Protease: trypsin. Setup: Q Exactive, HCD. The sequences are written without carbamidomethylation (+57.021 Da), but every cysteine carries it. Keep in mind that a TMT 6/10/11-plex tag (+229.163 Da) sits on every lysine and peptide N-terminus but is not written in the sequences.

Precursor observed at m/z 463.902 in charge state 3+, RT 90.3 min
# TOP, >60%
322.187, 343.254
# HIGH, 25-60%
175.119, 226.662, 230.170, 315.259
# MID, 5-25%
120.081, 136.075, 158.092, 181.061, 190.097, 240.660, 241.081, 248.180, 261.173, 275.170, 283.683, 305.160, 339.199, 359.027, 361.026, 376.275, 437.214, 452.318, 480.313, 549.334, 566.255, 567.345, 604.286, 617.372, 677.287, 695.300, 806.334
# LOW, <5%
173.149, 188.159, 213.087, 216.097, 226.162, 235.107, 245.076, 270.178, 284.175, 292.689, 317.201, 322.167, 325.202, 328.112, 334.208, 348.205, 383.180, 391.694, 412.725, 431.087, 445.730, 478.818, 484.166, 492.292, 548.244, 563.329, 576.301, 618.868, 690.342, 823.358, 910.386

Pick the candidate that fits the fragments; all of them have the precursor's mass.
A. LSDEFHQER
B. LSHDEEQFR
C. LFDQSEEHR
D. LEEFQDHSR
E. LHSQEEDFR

The answer is LHSQEEDFR, option E.

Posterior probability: 99%
Ion assignments:
- y1, 175.119
- y2, 322.187
- y3, 437.214
- y4, 566.255
- y5, 695.300
- y6, 823.358
- y7, 910.386
- b1, 343.254
- b2, 480.313
- b2^2, 240.660
- b3, 567.345
- b3^2, 284.175
- b4^2, 348.205
- b5^2, 412.725
- y1-17, 158.092
- y2-17, 305.160
- y4-18, 548.244
- y5-18, 677.287
- y6-17, 806.334
- b3-18, 549.334
- b3-18^2, 275.170
- b4-18^2, 339.199
- a1, 315.259
- a2, 452.318
- SQ internal, 216.097
- ED internal, 245.076
- Imm-F, 120.081
- tag ion, 230.170